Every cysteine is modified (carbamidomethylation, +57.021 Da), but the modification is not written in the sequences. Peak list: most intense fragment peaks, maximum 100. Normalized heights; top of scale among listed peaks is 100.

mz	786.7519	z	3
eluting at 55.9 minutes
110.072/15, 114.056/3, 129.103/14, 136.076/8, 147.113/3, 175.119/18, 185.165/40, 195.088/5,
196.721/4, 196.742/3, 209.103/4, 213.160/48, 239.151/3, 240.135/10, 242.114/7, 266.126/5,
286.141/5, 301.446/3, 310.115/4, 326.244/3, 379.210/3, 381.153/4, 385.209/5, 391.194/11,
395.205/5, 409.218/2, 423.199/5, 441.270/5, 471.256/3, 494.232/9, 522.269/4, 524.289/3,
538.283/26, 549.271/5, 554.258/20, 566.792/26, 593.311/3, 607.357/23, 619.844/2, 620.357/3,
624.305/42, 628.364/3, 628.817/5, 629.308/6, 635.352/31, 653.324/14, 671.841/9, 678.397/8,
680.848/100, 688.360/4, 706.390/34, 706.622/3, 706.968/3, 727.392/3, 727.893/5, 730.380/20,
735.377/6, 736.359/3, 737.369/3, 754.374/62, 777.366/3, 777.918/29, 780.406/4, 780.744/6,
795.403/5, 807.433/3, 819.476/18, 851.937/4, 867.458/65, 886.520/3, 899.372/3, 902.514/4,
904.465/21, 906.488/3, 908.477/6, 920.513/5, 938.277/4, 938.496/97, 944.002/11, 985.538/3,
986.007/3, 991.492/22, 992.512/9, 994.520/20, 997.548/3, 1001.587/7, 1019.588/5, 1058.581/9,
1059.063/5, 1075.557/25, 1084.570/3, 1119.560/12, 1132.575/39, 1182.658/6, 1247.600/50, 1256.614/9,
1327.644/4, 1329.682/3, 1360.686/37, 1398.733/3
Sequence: unidentified
Neutral mass: 2357.234 Da

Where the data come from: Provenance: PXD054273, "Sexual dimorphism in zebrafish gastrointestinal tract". Sample species: Danio rerio. Conditions of this sample: material: gastrointestinal tract. The protease used was trypsin. The spectra come from Q Exactive HF, and fragmentation was by HCD.